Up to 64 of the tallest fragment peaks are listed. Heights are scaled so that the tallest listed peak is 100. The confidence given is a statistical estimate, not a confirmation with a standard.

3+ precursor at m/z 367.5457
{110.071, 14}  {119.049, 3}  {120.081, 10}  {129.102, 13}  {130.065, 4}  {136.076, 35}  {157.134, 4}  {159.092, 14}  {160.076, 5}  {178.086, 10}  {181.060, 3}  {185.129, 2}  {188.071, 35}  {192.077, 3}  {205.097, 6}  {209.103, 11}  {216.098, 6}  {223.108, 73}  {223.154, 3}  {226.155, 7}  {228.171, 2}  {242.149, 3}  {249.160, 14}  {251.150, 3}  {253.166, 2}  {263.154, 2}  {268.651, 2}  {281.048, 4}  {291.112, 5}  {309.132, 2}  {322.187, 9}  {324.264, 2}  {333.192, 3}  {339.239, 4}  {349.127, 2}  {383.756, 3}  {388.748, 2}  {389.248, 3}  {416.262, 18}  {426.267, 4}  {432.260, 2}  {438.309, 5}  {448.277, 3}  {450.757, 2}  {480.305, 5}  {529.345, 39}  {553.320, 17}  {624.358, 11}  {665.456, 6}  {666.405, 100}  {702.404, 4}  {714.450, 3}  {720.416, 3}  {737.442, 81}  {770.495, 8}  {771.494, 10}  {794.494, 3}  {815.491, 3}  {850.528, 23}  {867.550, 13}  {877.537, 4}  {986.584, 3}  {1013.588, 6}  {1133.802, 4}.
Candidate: SYIAHLRQI
Confidence: fair, 75%
Other contenders: SYIAHLRQL (speculative, 25%)
I/L variants: identical fragment masses.
Observed mass: 1099.615 Da
Peak annotations for the first candidate: 110.071 imm. H; 136.076 imm. Y; 157.134 internal IA-28; 185.129 internal IA; 209.103 internal AH; 223.108 a2; 223.154 internal HL-28; 242.149 y2-18; 251.150 internal HL; 322.187 internal IAH; 416.262 y3; 529.345 y4; 666.405 y5; 720.416 y6-17; 737.442 y6; 850.528 y7; 1013.588 y8

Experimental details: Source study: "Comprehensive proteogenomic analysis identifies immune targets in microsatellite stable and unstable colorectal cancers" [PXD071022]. Material from Homo sapiens was analysed. Conditions of this sample: material: primary tumor tissue (colon); clinical group: colorectal adenocarcinoma; extract: HLA class I peptides (W6/32 immunoprecipitation). The peptides went into the measurement without being digested by a protease. The instrument used was Orbitrap Ascend.